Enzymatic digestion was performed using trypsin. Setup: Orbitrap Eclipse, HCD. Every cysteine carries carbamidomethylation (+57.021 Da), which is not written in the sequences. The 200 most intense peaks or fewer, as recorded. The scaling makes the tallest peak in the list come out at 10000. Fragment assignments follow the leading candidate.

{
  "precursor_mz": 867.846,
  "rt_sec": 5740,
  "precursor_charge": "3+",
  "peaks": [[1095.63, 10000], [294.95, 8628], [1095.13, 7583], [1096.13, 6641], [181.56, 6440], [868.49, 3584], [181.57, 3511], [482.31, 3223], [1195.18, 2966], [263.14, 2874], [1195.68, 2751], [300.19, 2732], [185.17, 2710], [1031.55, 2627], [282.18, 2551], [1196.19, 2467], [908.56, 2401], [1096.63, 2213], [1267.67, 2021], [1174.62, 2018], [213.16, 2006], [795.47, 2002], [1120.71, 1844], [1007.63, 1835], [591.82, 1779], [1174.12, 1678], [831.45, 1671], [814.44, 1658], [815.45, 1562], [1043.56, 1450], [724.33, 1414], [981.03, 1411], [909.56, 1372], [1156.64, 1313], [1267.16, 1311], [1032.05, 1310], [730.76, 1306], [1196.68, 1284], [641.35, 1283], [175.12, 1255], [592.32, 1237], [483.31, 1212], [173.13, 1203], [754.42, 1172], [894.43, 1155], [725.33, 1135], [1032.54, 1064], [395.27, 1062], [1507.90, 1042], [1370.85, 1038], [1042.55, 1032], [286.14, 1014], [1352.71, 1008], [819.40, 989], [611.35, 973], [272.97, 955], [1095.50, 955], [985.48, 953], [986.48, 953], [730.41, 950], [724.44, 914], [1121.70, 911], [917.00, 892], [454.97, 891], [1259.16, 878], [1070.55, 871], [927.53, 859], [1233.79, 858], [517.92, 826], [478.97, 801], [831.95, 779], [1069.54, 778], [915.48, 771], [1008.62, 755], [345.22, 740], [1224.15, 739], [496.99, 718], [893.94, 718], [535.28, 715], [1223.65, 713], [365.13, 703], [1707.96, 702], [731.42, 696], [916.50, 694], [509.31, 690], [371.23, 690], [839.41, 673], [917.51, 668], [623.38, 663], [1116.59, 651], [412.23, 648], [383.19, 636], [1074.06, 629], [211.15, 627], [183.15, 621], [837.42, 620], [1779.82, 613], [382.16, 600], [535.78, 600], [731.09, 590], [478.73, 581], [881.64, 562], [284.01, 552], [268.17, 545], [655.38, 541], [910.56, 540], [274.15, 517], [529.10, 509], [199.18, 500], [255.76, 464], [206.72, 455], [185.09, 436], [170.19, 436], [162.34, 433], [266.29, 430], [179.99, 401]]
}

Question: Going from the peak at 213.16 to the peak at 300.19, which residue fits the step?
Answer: The distance between the peaks is 87.03, which fits the residue mass of serine (S), 87.03.

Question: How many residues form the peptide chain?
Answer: The peptide has 23 residues.

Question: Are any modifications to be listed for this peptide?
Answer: Modified: yes (acetylation on K6).

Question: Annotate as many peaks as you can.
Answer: 175.12 [y1] | 185.17 [a2] | 213.16 [b2] | 282.18 [b3-H2O] | 300.19 [b3] | 395.27 [b4-H2O] | 482.31 [y4] | 483.31 [y4 isotope] | 611.35 [y5] | 724.44 [y6] | 795.47 [y7] | 908.56 [y8] | 909.56 [y8 isotope] | 910.56 [y8 2nd isotope] | 1007.63 [y9] | 1008.62 [y9 isotope] | 1095.13 [y19++] | 1095.63 [y19++ isotope] | 1096.13 [y19++ 2nd isotope] | 1096.63 [y19++ 3rd isotope] | 1120.71 [y10] | 1195.18 [y21++] | 1195.68 [y21++ isotope] | 1196.19 [y21++ 2nd isotope] | 1196.68 [y21++ 3rd isotope] | 1233.79 [y11] | 1370.85 [y12] | 1507.90 [y13]

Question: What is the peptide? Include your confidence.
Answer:
1) IVSLPK[Acetyl]ADDIHHLLVLAIEPPLR - 0.99